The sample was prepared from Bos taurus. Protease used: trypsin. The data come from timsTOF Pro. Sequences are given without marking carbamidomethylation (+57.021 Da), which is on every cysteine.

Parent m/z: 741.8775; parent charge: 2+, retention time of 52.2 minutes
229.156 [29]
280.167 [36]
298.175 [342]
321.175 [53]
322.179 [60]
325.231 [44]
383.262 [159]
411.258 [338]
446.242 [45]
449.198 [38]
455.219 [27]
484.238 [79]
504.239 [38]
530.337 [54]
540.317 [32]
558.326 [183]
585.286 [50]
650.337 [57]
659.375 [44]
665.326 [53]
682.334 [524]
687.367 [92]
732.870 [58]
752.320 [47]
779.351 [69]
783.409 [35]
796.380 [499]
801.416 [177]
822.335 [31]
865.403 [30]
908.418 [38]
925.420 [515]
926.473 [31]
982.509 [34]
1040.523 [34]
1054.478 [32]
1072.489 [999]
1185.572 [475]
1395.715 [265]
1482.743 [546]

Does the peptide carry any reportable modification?
No, none to report.

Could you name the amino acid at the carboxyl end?
Lysine, symbol K.

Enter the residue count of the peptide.
13 residues in total.

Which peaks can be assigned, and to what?
ion	m/z
b3-H2O+	280.167
b3+	298.175
y3+	321.175
a4+	383.262
b4+	411.258
int PTYS	449.198
y4+	484.238
int IFEN	504.239
b5-H2O+	540.317
b5+	558.326
y5+	585.286
a6+	659.375
y6+	682.334
b6+	687.367
precursor-H2O++	732.870
y7-NH3+	779.351
y7+	796.380
b7+	801.416
y8+	925.420
y9-H2O+	1054.478
y9+	1072.489
y10+	1185.572
y12+	1395.715
precursor+	1482.743

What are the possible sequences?
SPIIFENPTYSSK
Estimated confidence: 0.99

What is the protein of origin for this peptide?
Low-density lipoprotein receptor-related protein 2 (LRP2, F1N6H1), residues 4512 to 4524.

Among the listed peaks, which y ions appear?
y3, y4, y5, y6, y7, y8, y9, y10 and y12.